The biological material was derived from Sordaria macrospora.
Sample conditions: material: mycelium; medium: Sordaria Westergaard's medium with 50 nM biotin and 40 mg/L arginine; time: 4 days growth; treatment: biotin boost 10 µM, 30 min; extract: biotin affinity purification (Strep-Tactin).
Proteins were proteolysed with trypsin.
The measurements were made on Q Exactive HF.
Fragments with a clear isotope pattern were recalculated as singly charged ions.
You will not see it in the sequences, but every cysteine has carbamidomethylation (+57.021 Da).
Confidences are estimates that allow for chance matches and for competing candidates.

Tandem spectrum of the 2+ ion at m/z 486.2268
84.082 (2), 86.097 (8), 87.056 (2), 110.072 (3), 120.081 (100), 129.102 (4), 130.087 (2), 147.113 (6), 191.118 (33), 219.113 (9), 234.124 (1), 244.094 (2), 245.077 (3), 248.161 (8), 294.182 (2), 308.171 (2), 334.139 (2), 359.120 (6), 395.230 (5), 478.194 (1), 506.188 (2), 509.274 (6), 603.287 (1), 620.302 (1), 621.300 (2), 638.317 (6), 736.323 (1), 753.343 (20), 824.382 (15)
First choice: FADENFTK (confidence 99%)
Modifications: none | Molecular formula: C44H62N10O15 | Calculated monoisotopic mass: 970.4396 Da | Intensity explained: 92% | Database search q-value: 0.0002 | Source protein: Peptidyl-prolyl cis-trans isomerase (SMACR_01404, A0A8S8ZUD7) | Residues: 138-145 | Observed mass: 970.439 Da
Annotation: 84.082: imm K-NH3, 87.056: imm N, 120.081: imm F, 129.102: y1-H2O+, 130.087: y1-NH3+, 147.113: y1+, 191.118: a2+, 219.113: b2+, 244.094: int EN, 245.077: int DE, 248.161: y2+, 334.139: b3+, 359.120: int DEN, 395.230: y3+, 506.188: int DENF, 509.274: y4+, 620.302: y5-H2O+, 638.317: y5+, 736.323: y6-NH3+, 753.343: y6+, 824.382: y7+